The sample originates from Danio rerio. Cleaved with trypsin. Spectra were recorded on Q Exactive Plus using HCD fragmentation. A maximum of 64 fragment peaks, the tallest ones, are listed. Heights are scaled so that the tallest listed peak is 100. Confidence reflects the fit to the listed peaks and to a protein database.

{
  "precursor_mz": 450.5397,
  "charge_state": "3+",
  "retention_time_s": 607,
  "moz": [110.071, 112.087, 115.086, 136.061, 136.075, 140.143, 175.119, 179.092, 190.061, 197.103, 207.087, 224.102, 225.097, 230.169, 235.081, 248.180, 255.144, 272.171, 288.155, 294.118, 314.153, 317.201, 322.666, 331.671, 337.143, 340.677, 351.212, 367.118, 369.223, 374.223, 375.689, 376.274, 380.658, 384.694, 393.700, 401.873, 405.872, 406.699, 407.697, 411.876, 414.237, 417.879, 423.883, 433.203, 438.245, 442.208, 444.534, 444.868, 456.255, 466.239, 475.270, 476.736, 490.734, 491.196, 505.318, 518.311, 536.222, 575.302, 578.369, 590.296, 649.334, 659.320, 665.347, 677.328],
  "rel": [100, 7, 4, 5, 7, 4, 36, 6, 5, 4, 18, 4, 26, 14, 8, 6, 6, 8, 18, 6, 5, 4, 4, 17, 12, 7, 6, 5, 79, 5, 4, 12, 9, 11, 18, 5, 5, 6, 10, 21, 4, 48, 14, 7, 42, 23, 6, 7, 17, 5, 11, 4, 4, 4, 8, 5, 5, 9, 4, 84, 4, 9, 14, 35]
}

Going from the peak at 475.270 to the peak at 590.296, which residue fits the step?
gap=115.026; residue=aspartate (D); residue mass=115.027

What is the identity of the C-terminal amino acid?
Arginine, i.e. R.

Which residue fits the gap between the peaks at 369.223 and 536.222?
The two peaks differ by 166.999; this matches serine (S) with phosphorylation, residue mass 166.998.

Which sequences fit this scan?
1. (tmt)-SGTDSHS(ph)PPR: confident

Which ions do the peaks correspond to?
110.071: Imm-H
590.296: b4
369.223: y3
417.879: p-H3PO4^3+
438.245: y4-H3PO4
175.119: y1
677.328: b5
225.097: internal-SH
442.208: b7-H3PO4^2+
288.155: y5-H3PO4^2+
207.087: internal-SH-H2O
331.671: y6-H3PO4^2+
230.169: cleaved tag
337.143: y5^2+
475.270: b3
407.697: b6^2+
380.658: y6^2+
575.302: y5-H3PO4
659.320: b5-H2O
272.171: y2
444.868: p-H2O^3+ M+1
112.087: Imm-R-NH3
351.212: y3-H2O
444.534: p-H2O^3+
255.144: y2-NH3
536.222: y4
374.223: b2
491.196: b7^2+
649.334: a5
197.103: internal-SH-CO
317.201: b1
490.734: b8-H3PO4^2+

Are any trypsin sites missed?
It has none.

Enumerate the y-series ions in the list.
y1, y2, y3, y4, y5 and y6.

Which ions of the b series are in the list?
b1, b2, b3, b4, b5, b6 and b7.